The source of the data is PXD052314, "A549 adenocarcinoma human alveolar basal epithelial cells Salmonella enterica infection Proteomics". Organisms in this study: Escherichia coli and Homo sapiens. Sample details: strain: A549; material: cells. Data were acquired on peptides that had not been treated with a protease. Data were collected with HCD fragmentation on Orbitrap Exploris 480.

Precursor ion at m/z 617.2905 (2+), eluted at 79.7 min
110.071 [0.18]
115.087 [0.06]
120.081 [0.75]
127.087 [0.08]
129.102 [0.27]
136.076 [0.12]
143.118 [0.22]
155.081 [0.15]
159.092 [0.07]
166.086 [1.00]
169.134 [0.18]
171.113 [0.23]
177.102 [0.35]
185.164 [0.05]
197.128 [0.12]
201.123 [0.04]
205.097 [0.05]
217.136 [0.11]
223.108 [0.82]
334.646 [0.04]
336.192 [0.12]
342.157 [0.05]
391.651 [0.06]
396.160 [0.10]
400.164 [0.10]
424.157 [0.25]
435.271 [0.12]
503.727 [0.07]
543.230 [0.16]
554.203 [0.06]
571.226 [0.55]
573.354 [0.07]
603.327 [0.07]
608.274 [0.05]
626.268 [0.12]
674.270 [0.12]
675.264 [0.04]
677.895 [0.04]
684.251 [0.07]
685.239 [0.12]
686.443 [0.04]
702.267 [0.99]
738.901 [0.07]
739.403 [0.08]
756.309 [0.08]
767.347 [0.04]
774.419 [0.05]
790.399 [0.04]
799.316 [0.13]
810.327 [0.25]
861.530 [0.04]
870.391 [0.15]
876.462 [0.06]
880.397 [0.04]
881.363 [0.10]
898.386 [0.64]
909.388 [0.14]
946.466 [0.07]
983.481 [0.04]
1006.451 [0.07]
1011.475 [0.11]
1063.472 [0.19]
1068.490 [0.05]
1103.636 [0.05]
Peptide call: NDGHFMPVLGF (very high, 99%)
Precursor mass error: +1.3 ppm
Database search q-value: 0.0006
Measured neutral mass: 1232.566 Da
Order not fixed by the main ion series: N1-H4
Peak identities: imm H = 110.07, imm F = 120.08, int. LG-CO = 143.12, y1 = 166.09, int. PV-CO = 169.13, int. LG = 171.11, int. PV = 197.13, y2-H2O = 205.10, y2 = 223.11, y3 = 336.19, int. GHF = 342.16, b7-NH3²⁺ = 391.65, a4 = 396.16, b7²⁺ = 400.16, b4 = 424.16, a5 = 543.23, b5-NH3 = 554.20, b5 = 571.23, a6 = 674.27, b6-H2O = 684.25, b6-NH3 = 685.24, b6 = 702.27, b7 = 799.32, a8 = 870.39, b8-NH3 = 881.36, b8 = 898.39, a9 = 983.48, b9 = 1011.48, b10 = 1068.49